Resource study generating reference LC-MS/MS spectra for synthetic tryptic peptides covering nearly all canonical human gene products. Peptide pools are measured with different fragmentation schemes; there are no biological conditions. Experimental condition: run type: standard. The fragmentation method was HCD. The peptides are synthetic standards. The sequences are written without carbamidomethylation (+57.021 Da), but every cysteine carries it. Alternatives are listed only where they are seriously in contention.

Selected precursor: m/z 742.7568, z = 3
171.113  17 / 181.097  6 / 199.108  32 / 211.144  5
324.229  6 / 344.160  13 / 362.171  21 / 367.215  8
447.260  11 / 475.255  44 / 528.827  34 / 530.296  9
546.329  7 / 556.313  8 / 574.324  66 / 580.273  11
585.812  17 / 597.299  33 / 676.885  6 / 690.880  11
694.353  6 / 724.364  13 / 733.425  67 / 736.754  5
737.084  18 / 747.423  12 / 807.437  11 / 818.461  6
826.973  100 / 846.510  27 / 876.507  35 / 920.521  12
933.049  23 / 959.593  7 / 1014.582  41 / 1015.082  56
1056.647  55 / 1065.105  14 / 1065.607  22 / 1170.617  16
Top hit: PTYLVPKDQQPILPIAYAAK, highly likely
Chemical formula: C106H168N24O28; Theoretical neutral mass: 2225.2460 Da; Precursor error: +1.2 ppm; Matched intensity: 93%; Observed mass: 2225.249 Da; Order not shown by the fragments: P6-Q10, P14-K20
Peak identities:
ion	m/z
y7	733.425
y7 2+	367.215
y8	846.510
y9	959.593
y10	1056.647
y10 2+	528.827
y15 2+	826.973
y16 2+	876.507
y17 2+	933.049
y18 2+	1014.582
y19 2+	1065.105
b2	199.108
b3	362.171
b4	475.255
b5	574.324
b10	1170.617
b10 2+	585.812
b12 2+	690.880
b13 2+	747.423
y15-NH3 2+	818.461
b2-H2O	181.097
b3-H2O	344.160
b5-H2O	556.313
a2	171.113
a4	447.260
a5	546.329
prec-H2O 3+	736.754
prec-NH3 3+	737.084
internal PI	211.144
internal PIL	324.229
internal PKDQQ	597.299
internal PKDQQP	694.353
y18 2+ isotope	1015.082
y19 2+ isotope	1065.607